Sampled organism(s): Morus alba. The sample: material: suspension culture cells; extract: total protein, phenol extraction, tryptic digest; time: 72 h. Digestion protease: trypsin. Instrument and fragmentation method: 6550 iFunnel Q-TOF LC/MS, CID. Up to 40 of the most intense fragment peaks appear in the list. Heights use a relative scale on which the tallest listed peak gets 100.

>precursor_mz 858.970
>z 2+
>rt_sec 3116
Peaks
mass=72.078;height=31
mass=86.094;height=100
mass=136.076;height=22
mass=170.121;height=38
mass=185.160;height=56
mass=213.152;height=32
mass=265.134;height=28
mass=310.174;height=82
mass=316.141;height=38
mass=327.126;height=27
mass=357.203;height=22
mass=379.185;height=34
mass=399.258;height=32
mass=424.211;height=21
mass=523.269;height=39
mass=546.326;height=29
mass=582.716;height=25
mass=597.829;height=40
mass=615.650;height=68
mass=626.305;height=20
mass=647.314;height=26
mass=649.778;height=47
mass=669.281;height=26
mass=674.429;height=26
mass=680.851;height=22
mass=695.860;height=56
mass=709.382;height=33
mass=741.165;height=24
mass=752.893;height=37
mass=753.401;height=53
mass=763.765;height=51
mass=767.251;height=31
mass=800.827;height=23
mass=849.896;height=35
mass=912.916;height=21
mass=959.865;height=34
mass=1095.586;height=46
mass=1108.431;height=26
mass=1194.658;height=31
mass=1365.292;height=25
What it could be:
1) VISGPGDKPMIVVNYK (confidence 90%)
Chemical formula: C78H129N19O22S | Theoretical neutral mass: 1715.9280 Da | Bonds covered: 7 of 15 | Order not shown by the fragments: V1-I2, G4-D7, K8-I11, Y15-K16
Explained peaks:
y2 +YK	310.174
y3 +N	424.211
y9 2+	546.326
y13 2+	709.382
y14 2+ +S	752.893
b7	626.305
b11	1095.586
b12 +V	1194.658
b12 2+	597.829
b14-NH3 2+	695.860
V immonium	72.078
L/I immonium	86.094
Y immonium	136.076
y14 2+ isotope	753.401